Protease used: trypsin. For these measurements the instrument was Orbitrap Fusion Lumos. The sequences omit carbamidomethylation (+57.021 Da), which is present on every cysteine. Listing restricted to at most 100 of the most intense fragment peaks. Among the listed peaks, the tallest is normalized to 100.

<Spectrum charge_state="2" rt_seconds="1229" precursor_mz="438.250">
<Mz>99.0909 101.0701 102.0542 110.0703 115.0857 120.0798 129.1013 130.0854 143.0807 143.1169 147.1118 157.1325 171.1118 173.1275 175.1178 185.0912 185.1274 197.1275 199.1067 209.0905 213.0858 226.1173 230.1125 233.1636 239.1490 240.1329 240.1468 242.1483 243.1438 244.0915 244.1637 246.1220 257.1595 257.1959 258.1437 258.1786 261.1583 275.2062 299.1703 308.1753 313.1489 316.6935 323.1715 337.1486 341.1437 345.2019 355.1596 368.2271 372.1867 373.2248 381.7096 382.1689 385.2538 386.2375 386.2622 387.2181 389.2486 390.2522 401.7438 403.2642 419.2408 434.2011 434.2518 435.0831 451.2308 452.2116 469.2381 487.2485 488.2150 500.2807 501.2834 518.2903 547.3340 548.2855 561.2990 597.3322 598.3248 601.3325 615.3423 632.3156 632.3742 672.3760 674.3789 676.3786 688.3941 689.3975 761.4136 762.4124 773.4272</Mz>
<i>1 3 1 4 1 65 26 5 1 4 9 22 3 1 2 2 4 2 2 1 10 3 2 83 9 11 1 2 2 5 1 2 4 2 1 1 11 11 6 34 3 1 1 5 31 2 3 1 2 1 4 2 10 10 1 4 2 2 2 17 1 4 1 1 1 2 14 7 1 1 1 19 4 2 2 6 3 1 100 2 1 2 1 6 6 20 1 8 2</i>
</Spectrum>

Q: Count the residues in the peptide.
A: 7 residues in total.

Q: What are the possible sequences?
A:
- LFPDQKK	0.99

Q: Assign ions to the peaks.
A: y5 at 615.3423, a2 at 233.1636, imm(F) at 120.0798, y5++ at 308.1753, PDQ internal at 341.1437, y1-H2O at 129.1013, y4 at 518.2903, y3 at 403.2642, PDQK internal at 469.2381, b2 at 261.1583, y2 at 275.2062, y3-NH3 at 386.2375, PD internal at 213.0858, y3-H2O at 385.2538, y1 at 147.1118, y6 at 762.4124, y5-H2O at 597.3322, y5-H2O++ at 299.1703, DQ internal at 244.0915, y1-NH3 at 130.0854, QK internal at 257.1595, y6++ at 381.7096, imm(Q) at 101.0701, DQK internal at 372.1867, y2-H2O at 257.1959, PD-CO internal at 185.0912, y4-H2O at 500.2807, y2-NH3 at 258.1786, FPDQ internal at 488.2150

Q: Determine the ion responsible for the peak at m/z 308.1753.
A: What appears at m/z 308.1753 is y5++, namely the last 5 residues (PDQKK), charge 2+.

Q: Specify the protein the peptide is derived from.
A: Uncharacterized protein (Fjoh_1439, A5FJZ9), residues 159 to 165.

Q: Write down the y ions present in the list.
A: y1, y2, y3, y4, y5 and y6.